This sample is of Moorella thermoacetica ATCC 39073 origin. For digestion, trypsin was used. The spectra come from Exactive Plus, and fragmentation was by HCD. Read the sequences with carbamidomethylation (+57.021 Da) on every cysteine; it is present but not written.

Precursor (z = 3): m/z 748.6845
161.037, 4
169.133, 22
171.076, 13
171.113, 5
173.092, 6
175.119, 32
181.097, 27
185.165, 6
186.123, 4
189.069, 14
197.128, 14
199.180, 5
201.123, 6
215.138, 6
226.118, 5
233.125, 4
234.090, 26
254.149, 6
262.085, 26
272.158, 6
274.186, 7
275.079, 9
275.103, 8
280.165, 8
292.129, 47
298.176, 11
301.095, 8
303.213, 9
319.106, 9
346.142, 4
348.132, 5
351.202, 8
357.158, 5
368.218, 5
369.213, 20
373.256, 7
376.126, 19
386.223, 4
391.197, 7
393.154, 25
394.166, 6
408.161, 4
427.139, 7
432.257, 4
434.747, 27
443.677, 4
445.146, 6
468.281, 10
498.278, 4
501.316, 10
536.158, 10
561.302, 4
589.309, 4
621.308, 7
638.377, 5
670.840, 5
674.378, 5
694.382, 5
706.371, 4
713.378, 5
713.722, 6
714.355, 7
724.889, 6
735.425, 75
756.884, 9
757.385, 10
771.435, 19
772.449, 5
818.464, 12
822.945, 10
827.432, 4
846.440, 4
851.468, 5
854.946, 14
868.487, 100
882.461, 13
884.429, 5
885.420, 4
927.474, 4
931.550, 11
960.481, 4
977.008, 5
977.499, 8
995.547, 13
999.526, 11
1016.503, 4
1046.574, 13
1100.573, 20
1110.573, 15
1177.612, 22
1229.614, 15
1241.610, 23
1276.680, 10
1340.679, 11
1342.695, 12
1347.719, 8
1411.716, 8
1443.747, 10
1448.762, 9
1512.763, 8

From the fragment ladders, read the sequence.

With a charge of 3+, the precursor at m/z 748.6845 amounts to 2243.032 Da as a neutral molecule.

The y series is read from the C-terminus and starts from water plus a proton (19.018):
y1 175.119: +156.101 = R
y2 274.186: +99.067 = V
y3 373.256: +99.070 = V
y4 501.316: +128.060 = Q
y5 638.377: +137.061 = H
y6 735.425: +97.048 = P
y7 882.461: +147.036 = M(+15.99)
y8 995.547: +113.086 = L/I
y9 1110.573: +115.026 = D
y10 1241.610: +131.037 = M
y11 1340.679: +99.069 = V
y12 1411.716: +71.037 = A
y13 1512.763: +101.047 = T
Remaining mass between the last y ion and MH+: 731.28 = a gap of unknown composition

Reading from the N-terminal end, the b series starts at a proton (1.007):
b2 262.085: +261.078 = maybe C(+57.02) + T, or M(+15.99) + N; order not shown
b3 319.106: +57.021 = G
b4 376.126: +57.020 = G
b5 536.158: +160.032 = C(+57.02)

b 536.158 plus y 1512.763 differs from the neutral mass plus two protons by 196.13 = maybe P + V; order not shown

Sequence with mass gaps: [261.078 Da]GGC[196.13 Da]TAVMDLM[+15.9949]PHQVVR. Mass does not tell L from I, so L stands for either.

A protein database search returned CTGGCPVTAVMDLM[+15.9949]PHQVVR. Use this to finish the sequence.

The gap of 261.078 is C[+57.0215]T, calculated 261.078.
The gap of 196.13 is PV, calculated 196.121.
The peptide's calculated mass is 2243.032 Da.

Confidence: 99%
Fragment ions: 175.119 y1, 234.090 a2, 254.149 internal VTA-H2O, 262.085 b2, 272.158 internal VTA, 274.186 y2, 275.079 internal GGC, 280.165 internal PVT-H2O, 298.176 internal PVT, 301.095 b3-H2O, 319.106 b3, 346.142 internal VMD, 348.132 a4, 357.158 internal CPV, 368.218 y6 2+, 369.213 internal PVTA, 373.256 y3, 376.126 b4, 468.281 internal PVTAV, 498.278 y8 2+, 501.316 y4, 536.158 b5, 589.309 y10-CH4SO 2+, 621.308 y10 2+, 638.377 y5, 670.840 y11 2+, 724.889 y13-CH4SO 2+, 735.425 y6, 756.884 y13 2+, 757.385 y13 2+ isotope, 818.464 y7-CH4SO, 822.945 y15-CH4SO 2+, 846.440 y15-NH3 2+, 854.946 y15 2+, 882.461 y7, 931.550 y8-CH4SO, 995.547 y8, 1046.574 y9-CH4SO, 1110.573 y9, 1177.612 y10-CH4SO, 1241.610 y10, 1276.680 y11-CH4SO, 1340.679 y11, 1347.719 y12-CH4SO, 1411.716 y12, 1448.762 y13-CH4SO, 1512.763 y13
Likely also present: YQVNGPAATLETMPPLEEKR/3 at m/z 748.72, with 292.129 b2, 303.213 y2, 391.197 b3, 432.257 y3, 561.302 y4, 674.378 y5, 771.435 y6, 868.487 y7, 999.526 y8, 1100.573 y9, 1229.614 y10, 1342.695 y11, 1443.747 y12